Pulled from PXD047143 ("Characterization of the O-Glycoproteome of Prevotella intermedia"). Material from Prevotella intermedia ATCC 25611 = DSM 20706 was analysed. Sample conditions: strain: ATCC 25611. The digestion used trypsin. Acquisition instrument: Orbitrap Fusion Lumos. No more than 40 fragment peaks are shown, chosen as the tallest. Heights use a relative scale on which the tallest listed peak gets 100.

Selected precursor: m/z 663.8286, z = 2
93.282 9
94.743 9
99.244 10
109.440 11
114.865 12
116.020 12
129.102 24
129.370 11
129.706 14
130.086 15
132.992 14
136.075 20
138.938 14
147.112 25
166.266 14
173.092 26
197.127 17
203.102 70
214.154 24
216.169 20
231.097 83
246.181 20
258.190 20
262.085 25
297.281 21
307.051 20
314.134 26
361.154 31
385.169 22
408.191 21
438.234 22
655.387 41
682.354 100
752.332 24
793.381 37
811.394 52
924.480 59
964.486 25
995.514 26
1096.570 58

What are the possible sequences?
TETAIEPFYQK
Certainty: 99%

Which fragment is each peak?
- 147.112: y1
- 438.234: y3
- 682.354: y5
- 811.394: y6
- 924.480: y7
- 995.514: y8
- 1096.570: y9
- 231.097: b2
- 129.102: y1-H2O
- 130.086: y1-NH3
- 793.381: y6-H2O
- 314.134: b3-H2O
- 385.169: b4-H2O
- 203.102: a2
- 173.092: internal TA
- 408.191: internal PFY
- 136.075: imm Y

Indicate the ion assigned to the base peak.
The ion y5 gives the peak at m/z 682.354; it corresponds to the last 5 residues (PFYQK), charge 1+.